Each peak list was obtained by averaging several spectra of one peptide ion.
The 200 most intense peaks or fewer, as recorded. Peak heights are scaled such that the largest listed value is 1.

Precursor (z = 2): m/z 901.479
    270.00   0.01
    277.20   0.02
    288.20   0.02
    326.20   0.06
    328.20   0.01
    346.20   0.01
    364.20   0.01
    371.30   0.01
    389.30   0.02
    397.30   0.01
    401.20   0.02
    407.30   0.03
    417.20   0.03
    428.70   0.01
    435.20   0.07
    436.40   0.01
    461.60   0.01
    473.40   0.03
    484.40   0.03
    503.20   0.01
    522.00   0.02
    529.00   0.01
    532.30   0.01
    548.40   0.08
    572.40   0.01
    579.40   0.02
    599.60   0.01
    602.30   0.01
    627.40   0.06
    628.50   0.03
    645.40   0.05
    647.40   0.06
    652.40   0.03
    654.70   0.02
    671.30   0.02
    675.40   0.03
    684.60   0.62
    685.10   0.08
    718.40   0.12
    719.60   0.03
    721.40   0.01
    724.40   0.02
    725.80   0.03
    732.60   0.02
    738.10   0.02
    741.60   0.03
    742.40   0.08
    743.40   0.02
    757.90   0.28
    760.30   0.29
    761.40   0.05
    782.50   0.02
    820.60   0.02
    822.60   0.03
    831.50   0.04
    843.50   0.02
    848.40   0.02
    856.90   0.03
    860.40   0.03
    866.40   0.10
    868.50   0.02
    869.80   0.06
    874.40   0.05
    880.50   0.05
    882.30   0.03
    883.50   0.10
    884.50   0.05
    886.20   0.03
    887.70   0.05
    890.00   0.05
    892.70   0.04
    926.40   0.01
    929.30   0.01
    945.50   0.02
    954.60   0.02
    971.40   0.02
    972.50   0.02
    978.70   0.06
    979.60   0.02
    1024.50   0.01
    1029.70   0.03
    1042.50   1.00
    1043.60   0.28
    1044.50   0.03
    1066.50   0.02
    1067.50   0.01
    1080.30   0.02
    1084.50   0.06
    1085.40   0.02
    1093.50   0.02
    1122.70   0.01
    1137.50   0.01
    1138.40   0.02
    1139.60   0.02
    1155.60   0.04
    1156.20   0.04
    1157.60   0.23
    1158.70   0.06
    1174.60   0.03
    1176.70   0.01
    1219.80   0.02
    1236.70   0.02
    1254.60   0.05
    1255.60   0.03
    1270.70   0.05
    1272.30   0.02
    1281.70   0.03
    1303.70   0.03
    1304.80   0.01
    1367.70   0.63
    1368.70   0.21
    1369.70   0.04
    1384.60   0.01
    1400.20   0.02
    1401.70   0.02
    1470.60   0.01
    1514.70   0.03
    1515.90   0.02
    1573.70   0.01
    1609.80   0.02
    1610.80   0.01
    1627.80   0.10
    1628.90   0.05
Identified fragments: 288.20 (y2 +IR); 548.40 (y4 +M(ox)L); 647.40 (y5 +V); 718.40 (y6 +A); 831.50 (y7 +L); 473.40 (y8++ +N); 1042.50 (y9 +P); 1157.60 (y10 +D); 1270.70 (y11 +L); 1367.70 (y12 +P); 684.60 (y12++); 757.90 (y13++ +F); 822.60 (y14++ +E); 866.40 (y15++ +S); 435.20 (b4); 645.40 (b6 +PL); 760.30 (b7 +D); 1084.50 (b10 +PNL); 1155.60 (b11 +A); 1254.60 (b12 +V); 1401.70 (b13 +M(ox)); 1514.70 (b14 +L); 1627.80 (b15 +I); 417.20 (b4-H2O); 742.40 (b7-H2O); 1066.50 (b10-H2O); 436.40 (b4 iso1); 719.60 (y6 iso1); 743.40 (b7-H2O iso1); 761.40 (b7 iso1); 1043.60 (y9 iso1); 1085.40 (b10 iso1); 1158.70 (y10 iso1); 1255.60 (b12 iso1); 1368.70 (y12 iso1); 1628.90 (b15 iso1)
Plausible peptides:
  ASEFPLDPNLAVM(ox)LIR: firm, 99%
Modified residues: oxidation on M13
Formula: C81H132N20O24S
Bonds covered: 15 of 15
Protein match: Probable pre-mRNA-splicing factor ATP-dependent RNA helicase prp43 (prp43, O42945)
Residues: 499-514
Organism: Schizosaccharomyces pombe

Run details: In terms of species, the sample is from Schizosaccharomyces pombe. Fragmentation by CID. Fragment m/z values are accurate only to about 0.5.